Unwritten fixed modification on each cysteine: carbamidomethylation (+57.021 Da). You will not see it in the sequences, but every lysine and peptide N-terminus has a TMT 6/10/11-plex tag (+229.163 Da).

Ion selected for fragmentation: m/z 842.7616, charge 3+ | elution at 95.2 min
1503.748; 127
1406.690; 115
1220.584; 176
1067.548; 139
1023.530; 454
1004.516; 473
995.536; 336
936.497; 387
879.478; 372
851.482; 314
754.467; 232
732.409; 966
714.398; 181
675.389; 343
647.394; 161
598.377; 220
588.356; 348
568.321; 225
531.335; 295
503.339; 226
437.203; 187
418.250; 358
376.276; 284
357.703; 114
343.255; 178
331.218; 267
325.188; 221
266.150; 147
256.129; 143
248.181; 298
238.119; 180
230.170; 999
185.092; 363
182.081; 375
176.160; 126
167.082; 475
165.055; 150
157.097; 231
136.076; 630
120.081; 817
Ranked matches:
- TSLGSGFGSPSVTDSRPLNPSAY	secure
Mods: only the fixed ones
Molecular formula: C107[13C]4H173N28[15N]O38
Theoretical neutral mass: 2525.2601 Da
Precursor mass error: +1.1 ppm
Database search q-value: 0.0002
Protein's organism: Mus musculus
Neutral mass: 2525.263 Da
Order not shown by the fragments: S11-V12, T13-D14, S15-N19, P20-A22
Assignments: 120.081 is Imm-F, 136.076 is Imm-Y, 157.097 is internal SP-CO, 167.082 is internal SP-H2O, 182.081 is y1, 185.092 is internal SP, 230.170 is intact tag, 238.119 is internal PSA-H2O, 256.129 is internal PSA, 325.188 is internal PLN, 331.218 is b1, 418.250 is b2, 437.203 is y4, 503.339 is a3, 531.335 is b3, 588.356 is b4, 647.394 is a5, 675.389 is b5, 714.398 is b6-H2O, 732.409 is b6, 851.482 is a7, 879.478 is b7, 936.497 is b8, 995.536 is a9, 1004.516 is y9, 1023.530 is b9, 1220.584 is y11, 1406.690 is y13, 1503.748 is y14

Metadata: Sample species: Mus musculus. Experimental condition: material: spinal cord, Triton X-100 insoluble fraction; extract: 0.5% Triton X-100 insoluble fraction. The protease used was trypsin. MS instrument: Orbitrap Fusion Lumos.